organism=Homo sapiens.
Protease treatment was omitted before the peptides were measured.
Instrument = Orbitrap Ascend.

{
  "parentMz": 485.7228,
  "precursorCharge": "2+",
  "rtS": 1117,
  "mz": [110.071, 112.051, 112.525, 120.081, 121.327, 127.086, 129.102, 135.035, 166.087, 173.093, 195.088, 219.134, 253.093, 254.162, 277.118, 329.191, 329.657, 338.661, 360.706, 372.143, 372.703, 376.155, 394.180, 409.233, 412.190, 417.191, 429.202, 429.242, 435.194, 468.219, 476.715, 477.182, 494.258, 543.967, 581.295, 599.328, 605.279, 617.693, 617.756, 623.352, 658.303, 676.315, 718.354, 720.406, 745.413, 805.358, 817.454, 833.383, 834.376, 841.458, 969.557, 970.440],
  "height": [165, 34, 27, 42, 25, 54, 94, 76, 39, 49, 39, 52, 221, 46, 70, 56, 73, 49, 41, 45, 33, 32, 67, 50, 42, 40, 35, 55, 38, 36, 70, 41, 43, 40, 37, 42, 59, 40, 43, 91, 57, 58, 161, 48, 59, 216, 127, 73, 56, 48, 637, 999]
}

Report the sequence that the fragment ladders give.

Precursor m/z = 485.7228, charge = 2+, neutral mass = 969.431 Da.

y ions read from the C-terminal end; the starting point is water plus a proton (19.018):
y1 166.087: +147.069 = F
y 494.258: +328.171 = an unresolved gap
y 581.295: +87.037 = S
y 718.354: +137.059 = H
y 833.383: +115.029 = D
Spacing between the final y ion and MH+: 137.06 = H

b series read N-terminus first; origin at a proton (1.007):
b2 253.093: +252.086 = a gap, perhaps D + H
b4 477.182: +224.089 = a gap, perhaps H + S
b5 605.279: +128.097 = K
b6 676.315: +71.036 = A
b7 805.358: +129.043 = E
Subtracting water and the last b ion from MH+: 147.07 = F

We match the spectrum to HDHSKAEF, calculated mass 969.430 Da.

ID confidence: 0.99
Ion assignments: precursor = 970.440; b2 = 253.093; b7 = 805.358; imm. H = 110.071; y6 = 718.354; b6-H2O(2+) = 329.657; y7 = 833.383; precursor-H2O(2+) = 476.715; y2-H2O = 277.118; b7-H2O(2+) = 394.180; b5 = 605.279; b6 = 676.315; b6-H2O = 658.303; b6(2+) = 338.661; b3-H2O = 372.143; y4 = 494.258; imm. F = 120.081; b4 = 477.182; y7(2+) = 417.191; y1 = 166.087; y5 = 581.295; internal-DHSK = 468.219